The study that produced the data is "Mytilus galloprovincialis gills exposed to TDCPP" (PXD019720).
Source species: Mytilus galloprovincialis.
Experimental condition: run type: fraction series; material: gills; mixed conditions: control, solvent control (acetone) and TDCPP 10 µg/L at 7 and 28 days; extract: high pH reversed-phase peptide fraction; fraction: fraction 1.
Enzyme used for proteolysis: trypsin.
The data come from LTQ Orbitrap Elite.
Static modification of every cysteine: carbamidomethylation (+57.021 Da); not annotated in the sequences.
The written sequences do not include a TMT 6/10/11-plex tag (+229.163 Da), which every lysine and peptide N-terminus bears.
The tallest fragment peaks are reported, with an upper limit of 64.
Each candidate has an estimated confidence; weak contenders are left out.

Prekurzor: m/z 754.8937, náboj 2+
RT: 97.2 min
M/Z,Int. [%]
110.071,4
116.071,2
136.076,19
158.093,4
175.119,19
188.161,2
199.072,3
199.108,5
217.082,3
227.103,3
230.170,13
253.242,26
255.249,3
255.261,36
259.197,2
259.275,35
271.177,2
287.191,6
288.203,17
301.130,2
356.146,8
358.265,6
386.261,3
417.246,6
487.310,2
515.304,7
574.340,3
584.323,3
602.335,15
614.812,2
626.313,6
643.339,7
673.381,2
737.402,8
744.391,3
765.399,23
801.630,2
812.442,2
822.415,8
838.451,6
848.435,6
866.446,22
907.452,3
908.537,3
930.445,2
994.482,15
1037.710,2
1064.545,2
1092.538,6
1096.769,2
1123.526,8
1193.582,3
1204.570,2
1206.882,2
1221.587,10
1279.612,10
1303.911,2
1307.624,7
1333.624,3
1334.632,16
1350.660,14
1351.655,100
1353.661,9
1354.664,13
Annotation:
136.076: immonium Y
158.093: y1-17
175.119: y1
230.170: intact tag
259.197: a1
271.177: y2-17
287.191: b1
288.203: y2
356.146: int(PEE)
358.265: a2
386.261: b2
417.246: y3
487.310: a3
515.304: b3
574.340: a4
584.323: b4-18
602.335: b4
626.313: y5-17
643.339: y5
737.402: a5
744.391: y6
765.399: b5
838.451: a6
848.435: b6-18
866.446: b6
907.452: y7
994.482: y8
1064.545: a8
1092.538: b8
1123.526: y9
1193.582: a9
1221.587: b9
Peptide candidates: {"GVESYTPEEIR": 0.99}
PTMs: only the fixed ones
Chemical formula: C63[13C]4H106N15[15N]O23
Share of listed intensity explained: 45%
Organism: Mytilus galloprovincialis
Measured neutral mass: 1507.773 Da
Order taken from the database: P7-E8